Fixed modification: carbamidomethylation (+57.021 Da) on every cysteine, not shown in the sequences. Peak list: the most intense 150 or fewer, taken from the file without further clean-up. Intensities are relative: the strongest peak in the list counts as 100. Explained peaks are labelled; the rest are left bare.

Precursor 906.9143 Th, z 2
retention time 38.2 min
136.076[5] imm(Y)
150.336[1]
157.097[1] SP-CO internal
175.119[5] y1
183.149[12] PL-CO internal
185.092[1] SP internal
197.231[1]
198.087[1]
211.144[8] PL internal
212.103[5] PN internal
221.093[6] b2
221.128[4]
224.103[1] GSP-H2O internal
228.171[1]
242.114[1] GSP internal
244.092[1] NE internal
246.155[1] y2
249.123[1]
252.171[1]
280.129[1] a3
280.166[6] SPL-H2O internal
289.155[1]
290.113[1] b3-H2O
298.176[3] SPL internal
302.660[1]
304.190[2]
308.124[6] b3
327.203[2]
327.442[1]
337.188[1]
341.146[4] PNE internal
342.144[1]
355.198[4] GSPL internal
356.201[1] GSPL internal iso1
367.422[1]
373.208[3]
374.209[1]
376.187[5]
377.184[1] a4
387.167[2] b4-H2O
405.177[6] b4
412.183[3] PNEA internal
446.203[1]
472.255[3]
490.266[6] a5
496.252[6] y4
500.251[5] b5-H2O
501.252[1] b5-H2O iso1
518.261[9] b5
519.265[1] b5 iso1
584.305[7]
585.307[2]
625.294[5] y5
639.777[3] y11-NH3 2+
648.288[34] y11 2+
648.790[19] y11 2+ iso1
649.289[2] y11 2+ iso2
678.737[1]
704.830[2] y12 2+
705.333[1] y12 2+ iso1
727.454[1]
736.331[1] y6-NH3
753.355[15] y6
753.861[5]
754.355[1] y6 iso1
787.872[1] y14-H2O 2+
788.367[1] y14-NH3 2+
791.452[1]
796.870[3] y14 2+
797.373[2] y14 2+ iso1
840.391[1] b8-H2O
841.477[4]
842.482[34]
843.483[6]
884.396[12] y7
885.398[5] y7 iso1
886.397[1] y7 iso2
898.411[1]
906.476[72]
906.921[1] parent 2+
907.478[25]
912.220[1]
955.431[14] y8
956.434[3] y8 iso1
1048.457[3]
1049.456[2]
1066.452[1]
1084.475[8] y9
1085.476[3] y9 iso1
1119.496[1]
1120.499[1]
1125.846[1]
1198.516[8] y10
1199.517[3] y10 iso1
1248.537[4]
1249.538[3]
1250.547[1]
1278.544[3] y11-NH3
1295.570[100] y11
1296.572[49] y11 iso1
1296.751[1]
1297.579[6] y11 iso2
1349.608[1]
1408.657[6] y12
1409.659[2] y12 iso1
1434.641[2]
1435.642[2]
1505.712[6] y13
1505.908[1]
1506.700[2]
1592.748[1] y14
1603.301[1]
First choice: YGSPLPNEAMQESYAR (almost certain, 99%)
Theoretical neutral mass: 1811.8148 Da
Mass error: -0.4 ppm
Matched intensity: 67%
Species: Synechocystis sp.
Residues whose order the peaks leave open: Y1-G2, S13-Y14

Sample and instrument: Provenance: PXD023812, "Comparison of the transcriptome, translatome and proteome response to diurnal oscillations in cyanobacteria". This sample is of Synechocystis sp. PCC 6803 substr. GT-I origin. Protease: trypsin. The instrument in this experiment was Q Exactive HF; ions were fragmented by HCD.